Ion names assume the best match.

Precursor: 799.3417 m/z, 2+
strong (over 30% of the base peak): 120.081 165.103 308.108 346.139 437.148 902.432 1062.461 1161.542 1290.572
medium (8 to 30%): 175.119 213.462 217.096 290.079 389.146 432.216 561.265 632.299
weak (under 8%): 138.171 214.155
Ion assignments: {"175.119": "y1", "432.216": "y3", "561.265": "y4", "632.299": "y5", "902.432": "y8", "1062.461": "y9", "1290.572": "y11", "308.108": "b2", "437.148": "b3", "290.079": "int. C[Carbamidomethyl]E", "389.146": "int. C[Carbamidomethyl]EV", "120.081": "immonium F"}
Candidates:
1. FC[Carbamidomethyl]EVC[Carbamidomethyl]GNVAEQER (confidence 99%)
Mods: carbamidomethylation on C2 and carbamidomethylation on C5
Molecular formula: C64H100N20O24S2
Monoisotopic mass: 1596.6661 Da
Precursor error: +1.7 ppm
Protein match: Recombination mediator RecR (recR, A0ACD4B3I4)
Position in protein: 55-67
Precursor neutral mass: 1596.669 Da

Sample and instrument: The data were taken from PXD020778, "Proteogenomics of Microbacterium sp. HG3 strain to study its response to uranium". Sample organism: Microbacterium sp. The sample: strain: HG3. Digestion protease: trypsin. Data were collected on Q Exactive HF.